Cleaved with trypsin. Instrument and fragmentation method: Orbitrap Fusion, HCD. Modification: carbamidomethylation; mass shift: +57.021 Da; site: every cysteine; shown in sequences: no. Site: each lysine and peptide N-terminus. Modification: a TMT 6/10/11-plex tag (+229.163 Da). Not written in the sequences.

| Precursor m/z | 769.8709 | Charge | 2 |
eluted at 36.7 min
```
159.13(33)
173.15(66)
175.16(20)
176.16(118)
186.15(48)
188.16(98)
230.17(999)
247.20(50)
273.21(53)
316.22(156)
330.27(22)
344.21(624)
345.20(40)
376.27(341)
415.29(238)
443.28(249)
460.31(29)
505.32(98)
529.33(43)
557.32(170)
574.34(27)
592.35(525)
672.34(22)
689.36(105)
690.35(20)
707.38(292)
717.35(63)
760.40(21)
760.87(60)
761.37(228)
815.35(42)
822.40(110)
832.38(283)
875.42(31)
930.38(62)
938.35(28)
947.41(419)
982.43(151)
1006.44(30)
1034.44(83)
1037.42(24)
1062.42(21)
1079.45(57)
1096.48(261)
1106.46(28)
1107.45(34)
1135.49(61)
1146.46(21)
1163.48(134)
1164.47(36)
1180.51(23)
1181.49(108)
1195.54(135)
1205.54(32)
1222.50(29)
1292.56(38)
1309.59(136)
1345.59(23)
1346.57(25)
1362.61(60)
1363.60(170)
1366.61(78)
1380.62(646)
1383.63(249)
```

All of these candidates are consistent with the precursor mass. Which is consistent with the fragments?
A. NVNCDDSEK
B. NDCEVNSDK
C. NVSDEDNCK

(A)

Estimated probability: 90%
Peaks accounted for: 230.17 is tag ion, 316.22 is a1, 344.21 is b1, 376.27 is y1, 415.29 is a2, 443.28 is b2, 505.32 is y2, 529.33 is a3, 557.32 is b3, 574.34 is y3-H2O, 592.35 is y3, 689.36 is y4-H2O, 690.35 is y4-NH3, 707.38 is y4, 717.35 is b4, 760.87 is precursor-H2O 2+, 761.37 is precursor-NH3 2+, 815.35 is b5-NH3, 822.40 is y5, 832.38 is b5, 930.38 is b6-NH3, 947.41 is b6, 982.43 is y6, 1006.44 is a7, 1034.44 is b7, 1079.45 is y7-NH3, 1096.48 is y7, 1135.49 is a8, 1146.46 is b8-NH3, 1163.48 is b8, 1195.54 is y8